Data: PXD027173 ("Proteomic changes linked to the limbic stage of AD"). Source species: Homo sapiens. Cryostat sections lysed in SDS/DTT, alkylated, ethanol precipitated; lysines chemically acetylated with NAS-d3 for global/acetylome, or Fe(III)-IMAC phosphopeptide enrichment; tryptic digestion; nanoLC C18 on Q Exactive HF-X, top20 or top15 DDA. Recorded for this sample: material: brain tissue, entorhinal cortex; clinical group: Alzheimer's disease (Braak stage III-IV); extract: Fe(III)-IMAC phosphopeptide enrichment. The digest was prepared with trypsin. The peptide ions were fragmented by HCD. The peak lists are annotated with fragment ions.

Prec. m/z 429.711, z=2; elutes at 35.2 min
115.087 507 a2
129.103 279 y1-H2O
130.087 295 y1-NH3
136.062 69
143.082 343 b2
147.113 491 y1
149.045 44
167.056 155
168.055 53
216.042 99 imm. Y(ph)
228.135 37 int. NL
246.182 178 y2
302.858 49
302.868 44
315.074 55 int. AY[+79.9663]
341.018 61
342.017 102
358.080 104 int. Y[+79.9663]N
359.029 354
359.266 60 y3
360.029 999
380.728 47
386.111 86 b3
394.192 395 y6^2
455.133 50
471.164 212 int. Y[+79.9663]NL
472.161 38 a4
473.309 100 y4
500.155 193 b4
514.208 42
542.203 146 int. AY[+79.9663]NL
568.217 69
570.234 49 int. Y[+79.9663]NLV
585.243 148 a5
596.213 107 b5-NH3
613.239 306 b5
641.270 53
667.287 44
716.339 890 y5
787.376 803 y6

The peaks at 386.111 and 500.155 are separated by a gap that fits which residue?
Taking the difference yields 114.044, in agreement with asparagine (N), residue mass 114.043.

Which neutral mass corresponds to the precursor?
The expression (m/z − 1.00728) × 2 evaluates to 857.407 Da.

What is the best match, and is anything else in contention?
AAY[+79.9663]NLVK
Match confidence: 99%
Other candidates: none close

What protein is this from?
ATP-dependent 6-phosphofructokinase, muscle type (PFKM, P08237), residues 101 to 107.

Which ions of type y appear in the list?
y1, y2, y3, y4, y5 and y6.